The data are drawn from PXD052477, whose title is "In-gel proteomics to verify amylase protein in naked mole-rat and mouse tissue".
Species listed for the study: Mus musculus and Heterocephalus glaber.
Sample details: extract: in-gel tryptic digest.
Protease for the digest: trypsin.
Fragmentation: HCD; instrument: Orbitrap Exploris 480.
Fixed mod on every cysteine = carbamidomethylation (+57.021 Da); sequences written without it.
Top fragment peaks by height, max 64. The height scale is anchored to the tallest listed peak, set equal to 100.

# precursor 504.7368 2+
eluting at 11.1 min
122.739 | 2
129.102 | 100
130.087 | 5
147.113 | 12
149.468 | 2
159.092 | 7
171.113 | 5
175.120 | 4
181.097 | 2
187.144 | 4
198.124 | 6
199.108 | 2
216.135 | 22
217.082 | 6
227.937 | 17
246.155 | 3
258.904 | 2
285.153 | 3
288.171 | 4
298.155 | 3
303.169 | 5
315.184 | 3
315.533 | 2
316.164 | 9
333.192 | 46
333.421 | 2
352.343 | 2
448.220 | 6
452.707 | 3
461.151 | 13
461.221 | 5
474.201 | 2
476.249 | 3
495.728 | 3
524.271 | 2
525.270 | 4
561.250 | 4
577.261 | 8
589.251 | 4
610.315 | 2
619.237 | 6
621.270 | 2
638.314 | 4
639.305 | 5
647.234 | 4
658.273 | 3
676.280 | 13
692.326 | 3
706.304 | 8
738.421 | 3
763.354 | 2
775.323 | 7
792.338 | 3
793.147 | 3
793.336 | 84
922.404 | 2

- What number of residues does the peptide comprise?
  Number of residues: 8.

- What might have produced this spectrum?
  SKSEEDWK, almost certain

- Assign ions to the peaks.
  y1-H2O 129.102
y1-NH3 130.087
y1 147.113
imm(W) 159.092
b2-H2O 198.124
b2-NH3 199.108
b2 216.135
internal SE 217.082
b3-H2O 285.153
b3 303.169
y2-H2O 315.184
y2-NH3 316.164
y2 333.192
y3 448.220
y7-NH3²⁺ 452.707
internal SEED 461.151
y7²⁺ 461.221
p-H2O²⁺ 495.728
b5 561.250
y4 577.261
b6-H2O 658.273
b6 676.280
y5 706.304
y6-H2O 775.323
y6 793.336

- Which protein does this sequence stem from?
  Oxysterol-binding protein-related protein 1 (Osbpl1a, Q91XL9, Mus musculus), residues 908 to 915; it is shared, with other genes numbering 1.

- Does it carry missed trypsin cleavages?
  The peptide has 1, after K2.

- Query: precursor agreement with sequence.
  Calculation gives m/z 504.7353, hence an error of +3.0 ppm.